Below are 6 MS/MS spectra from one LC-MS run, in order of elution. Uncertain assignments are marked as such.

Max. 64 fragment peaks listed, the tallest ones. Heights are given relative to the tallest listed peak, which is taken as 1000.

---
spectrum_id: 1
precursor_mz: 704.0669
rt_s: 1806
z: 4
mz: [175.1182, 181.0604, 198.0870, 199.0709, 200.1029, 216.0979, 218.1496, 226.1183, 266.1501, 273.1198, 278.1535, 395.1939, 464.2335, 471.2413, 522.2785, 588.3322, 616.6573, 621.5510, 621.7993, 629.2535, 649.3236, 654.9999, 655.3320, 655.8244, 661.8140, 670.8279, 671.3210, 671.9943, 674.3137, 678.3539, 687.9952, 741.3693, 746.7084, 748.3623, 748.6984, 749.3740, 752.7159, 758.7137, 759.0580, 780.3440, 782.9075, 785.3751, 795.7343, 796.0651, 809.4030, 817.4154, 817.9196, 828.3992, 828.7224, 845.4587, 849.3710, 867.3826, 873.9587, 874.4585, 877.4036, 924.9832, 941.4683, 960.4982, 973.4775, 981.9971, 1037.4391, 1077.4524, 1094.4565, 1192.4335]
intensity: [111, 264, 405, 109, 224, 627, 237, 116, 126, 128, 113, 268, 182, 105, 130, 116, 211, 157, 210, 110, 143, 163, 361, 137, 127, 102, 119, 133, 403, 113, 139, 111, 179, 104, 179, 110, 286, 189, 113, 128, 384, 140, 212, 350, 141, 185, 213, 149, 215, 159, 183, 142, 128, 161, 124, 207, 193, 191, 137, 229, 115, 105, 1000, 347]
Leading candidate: GSAQES(+79.97)LDTIS(+79.97)PKNQHDEKELQAK (good, 85%)
Labelled peaks: y2 218.1496; y5 588.3322; y7 845.4587; y8 960.4982; y13 2+ 782.9075; y13 3+ 522.2785; y16 2+ 973.4775; y16 3+ 649.3236; b3 216.0979; y11-NH3 2+ 661.8140; y14-H3PO4 2+ 817.4154; y15-H3PO4 2+ 873.9587; y17-H3PO4 2+ 981.9971; b3-H2O 198.0870; y14-H3PO4 2+ isotope 817.9196; y15-H3PO4 2+ isotope 874.4585

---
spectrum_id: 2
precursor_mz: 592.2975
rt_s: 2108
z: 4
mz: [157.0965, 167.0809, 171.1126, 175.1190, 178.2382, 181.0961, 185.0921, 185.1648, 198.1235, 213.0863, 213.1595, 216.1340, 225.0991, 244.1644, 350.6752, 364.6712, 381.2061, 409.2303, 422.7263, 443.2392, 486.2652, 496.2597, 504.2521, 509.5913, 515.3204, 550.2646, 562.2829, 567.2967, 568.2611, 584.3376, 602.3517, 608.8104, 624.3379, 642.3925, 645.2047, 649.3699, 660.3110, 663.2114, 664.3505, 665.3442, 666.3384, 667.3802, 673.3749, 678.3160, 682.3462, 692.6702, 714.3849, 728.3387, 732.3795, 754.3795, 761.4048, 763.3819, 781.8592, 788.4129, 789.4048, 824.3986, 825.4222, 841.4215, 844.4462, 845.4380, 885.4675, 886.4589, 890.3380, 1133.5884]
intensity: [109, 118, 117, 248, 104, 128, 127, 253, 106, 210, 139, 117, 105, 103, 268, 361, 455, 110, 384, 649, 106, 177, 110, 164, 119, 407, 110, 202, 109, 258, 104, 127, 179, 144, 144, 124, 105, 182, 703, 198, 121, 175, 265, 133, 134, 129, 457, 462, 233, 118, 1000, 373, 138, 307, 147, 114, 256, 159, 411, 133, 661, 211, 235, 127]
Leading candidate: KYPDSHLPTLGSKT(+79.97)PPASPHR (good, 95%)
Labelled peaks: y1 175.1190; y3 409.2303; y4 496.2597; y5 567.2967; y6 664.3505; y7 761.4048; y7 2+ 381.2061; y14 2+ 763.3819; b4 504.2521; b6 728.3387; b6 2+ 364.6712; b7 841.4215; y5-NH3 550.2646; y8-H3PO4 844.4462; y8-H3PO4 2+ 422.7263; y14-H3PO4 2+ 714.3849; y14-H2O 2+ 754.3795; b7-NH3 824.3986; int SP-CO 157.0965; int SP-H2O 167.0809; int LG 171.1126; int SP 185.0921; int SK-H2O 198.1235; int PD 213.0863; int SK 216.1340; int SH 225.0991; int PTLGSK 584.3376

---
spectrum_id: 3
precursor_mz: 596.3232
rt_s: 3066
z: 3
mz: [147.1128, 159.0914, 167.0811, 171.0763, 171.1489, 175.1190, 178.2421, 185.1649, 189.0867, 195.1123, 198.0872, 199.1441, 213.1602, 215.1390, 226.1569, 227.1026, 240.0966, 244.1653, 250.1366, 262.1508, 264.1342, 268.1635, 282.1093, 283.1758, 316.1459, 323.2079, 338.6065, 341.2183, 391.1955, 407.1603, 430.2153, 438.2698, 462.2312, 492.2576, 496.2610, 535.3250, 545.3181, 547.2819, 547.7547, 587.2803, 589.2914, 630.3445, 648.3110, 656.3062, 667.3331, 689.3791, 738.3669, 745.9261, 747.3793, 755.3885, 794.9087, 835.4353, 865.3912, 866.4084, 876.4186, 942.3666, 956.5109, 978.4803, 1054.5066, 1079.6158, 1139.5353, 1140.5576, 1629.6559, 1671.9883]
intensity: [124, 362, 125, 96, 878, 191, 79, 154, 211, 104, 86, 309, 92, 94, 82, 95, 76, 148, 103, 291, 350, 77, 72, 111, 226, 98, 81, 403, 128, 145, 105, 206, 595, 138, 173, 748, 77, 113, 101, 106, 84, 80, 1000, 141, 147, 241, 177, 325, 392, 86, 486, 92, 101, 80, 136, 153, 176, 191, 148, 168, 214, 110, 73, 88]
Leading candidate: VVITQS(+79.97)PGKYVPPPPK (good, 90%) or VVIT(+79.97)QSPGKYVPPPPK (speculative, 10%)
These differ only in where the modification sits.
Labelled peaks (best match): y1 147.1128; y2 244.1653; y3 341.2183; y4 438.2698; y5 535.3250; y5 2+ 268.1635; y10 1079.6158; y13 2+ 738.3669; y14 2+ 794.9087; b2 199.1441; y2-H2O 226.1569; y3-H2O 323.2079; y13-H3PO4 2+ 689.3791; y14-H3PO4 2+ 745.9261; y15-H2O 2+ 835.4353; a2 171.1489; int PGK 283.1758

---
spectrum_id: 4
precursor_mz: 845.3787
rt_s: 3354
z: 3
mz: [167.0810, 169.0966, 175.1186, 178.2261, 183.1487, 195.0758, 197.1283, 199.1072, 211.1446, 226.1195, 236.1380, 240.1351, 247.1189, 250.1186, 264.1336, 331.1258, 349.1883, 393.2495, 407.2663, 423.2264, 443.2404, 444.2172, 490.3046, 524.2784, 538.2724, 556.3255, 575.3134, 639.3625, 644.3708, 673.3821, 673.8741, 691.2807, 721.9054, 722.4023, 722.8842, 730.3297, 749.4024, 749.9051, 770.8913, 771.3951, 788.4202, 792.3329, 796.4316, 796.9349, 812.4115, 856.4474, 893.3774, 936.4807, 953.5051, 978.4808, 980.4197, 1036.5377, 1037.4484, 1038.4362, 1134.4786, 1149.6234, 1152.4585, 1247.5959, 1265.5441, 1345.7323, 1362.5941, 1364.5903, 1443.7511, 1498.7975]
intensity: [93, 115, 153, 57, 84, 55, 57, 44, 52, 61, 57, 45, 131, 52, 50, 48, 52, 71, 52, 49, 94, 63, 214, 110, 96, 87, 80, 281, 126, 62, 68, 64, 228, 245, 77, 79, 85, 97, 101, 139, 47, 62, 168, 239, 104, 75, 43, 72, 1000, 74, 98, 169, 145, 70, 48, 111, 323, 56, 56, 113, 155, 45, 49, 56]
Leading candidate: APISLSQDPS(+79.97)PPLNGSTTSC(+57.02)GPDR (good, 85%)
Labelled peaks: y1 175.1186; y4 444.2172; y6 691.2807; y7 792.3329; y8 893.3774; y9 980.4197; b2 169.0966; b8 812.4115; b10-H3PO4 978.4808

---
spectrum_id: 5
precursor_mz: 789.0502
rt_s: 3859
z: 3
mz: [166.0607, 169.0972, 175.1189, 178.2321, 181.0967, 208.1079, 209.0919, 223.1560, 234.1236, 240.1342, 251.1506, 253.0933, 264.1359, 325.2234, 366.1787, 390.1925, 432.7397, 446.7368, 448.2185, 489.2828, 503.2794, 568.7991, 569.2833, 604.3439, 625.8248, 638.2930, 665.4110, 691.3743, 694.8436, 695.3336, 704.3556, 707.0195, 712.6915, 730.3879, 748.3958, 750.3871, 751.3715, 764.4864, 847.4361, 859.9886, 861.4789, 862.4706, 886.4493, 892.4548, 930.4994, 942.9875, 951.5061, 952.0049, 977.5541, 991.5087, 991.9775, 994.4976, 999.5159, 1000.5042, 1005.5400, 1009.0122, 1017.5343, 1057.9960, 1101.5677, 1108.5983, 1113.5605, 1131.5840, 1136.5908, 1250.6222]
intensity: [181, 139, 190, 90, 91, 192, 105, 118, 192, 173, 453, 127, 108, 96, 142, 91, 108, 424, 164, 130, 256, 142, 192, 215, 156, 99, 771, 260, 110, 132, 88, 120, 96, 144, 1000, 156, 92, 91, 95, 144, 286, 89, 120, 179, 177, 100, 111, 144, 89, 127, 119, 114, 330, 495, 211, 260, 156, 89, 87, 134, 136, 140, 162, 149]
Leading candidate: IHDLREQLMNSS(+79.97)LGSGTASLR (good, 95%)
Labelled peaks: y1 175.1189; y6 604.3439; y7 691.3743; y8 748.3958; y9 861.4789; y19 2+ 1057.9960; b2 251.1506; b3 366.1787; b4 2+ 240.1342; b7 892.4548; b7 2+ 446.7368; b8 1005.5400; b8 2+ 503.2794; b9 1136.5908; b9 2+ 568.7991; b10 1250.6222; b10 2+ 625.8248; y8-H2O 730.3879; y10-H3PO4 930.4994; y11-H3PO4 1017.5343; y12-H3PO4 1131.5840; y18-H3PO4 2+ 951.5061; y18-NH3 2+ 991.9775; y19-H3PO4 2+ 1009.0122; a2 223.1560; a8 977.5541; a9 1108.5983; int HD 253.0933; y18-H3PO4 2+ isotope 952.0049

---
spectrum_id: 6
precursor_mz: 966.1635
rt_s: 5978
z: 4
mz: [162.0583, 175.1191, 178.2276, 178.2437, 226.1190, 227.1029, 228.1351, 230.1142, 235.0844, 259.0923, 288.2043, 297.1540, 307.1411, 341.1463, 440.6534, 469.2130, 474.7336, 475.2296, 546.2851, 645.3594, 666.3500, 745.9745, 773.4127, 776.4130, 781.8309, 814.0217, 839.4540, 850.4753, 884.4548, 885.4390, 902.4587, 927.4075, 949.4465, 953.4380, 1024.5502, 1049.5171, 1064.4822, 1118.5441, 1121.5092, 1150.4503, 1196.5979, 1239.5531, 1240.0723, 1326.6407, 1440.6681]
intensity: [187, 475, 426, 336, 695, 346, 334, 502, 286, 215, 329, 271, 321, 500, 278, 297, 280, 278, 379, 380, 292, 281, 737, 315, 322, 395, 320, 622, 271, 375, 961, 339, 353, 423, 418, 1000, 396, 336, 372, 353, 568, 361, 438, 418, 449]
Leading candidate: SAKDS(+79.97)DDEEEVVHVDRDHFMDEFFEQVEEIR (tentative, 45%) or S(+79.97)AKDSDDEEEVVHVDRDHFMDEFFEQVEEIR (tentative, 40%)
These differ only in where the modification sits.
Labelled peaks (best match): y1 175.1191; y2 288.2043; y4 546.2851; y5 645.3594; y6 773.4127; y7 902.4587; y8 1049.5171; y9 1196.5979; y11 1440.6681; y17 2+ 1121.5092; y19 2+ 1239.5531; y7-H2O 884.4548; y7-NH3 885.4390

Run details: The biological source of the sample is Mus musculus. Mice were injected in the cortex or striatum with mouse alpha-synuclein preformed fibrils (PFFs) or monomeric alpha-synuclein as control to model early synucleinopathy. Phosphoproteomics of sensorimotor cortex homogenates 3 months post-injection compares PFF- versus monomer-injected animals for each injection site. The sample: strain: C57; material: sensorimotor cortex homogenate; treatment: monomeric alpha-synuclein (control); time: 3 months post-injection; extract: phosphopeptide enrichment (PolyMAC). The digest was prepared with trypsin. The instrument was Orbitrap Fusion Lumos, and the fragmentation method was HCD.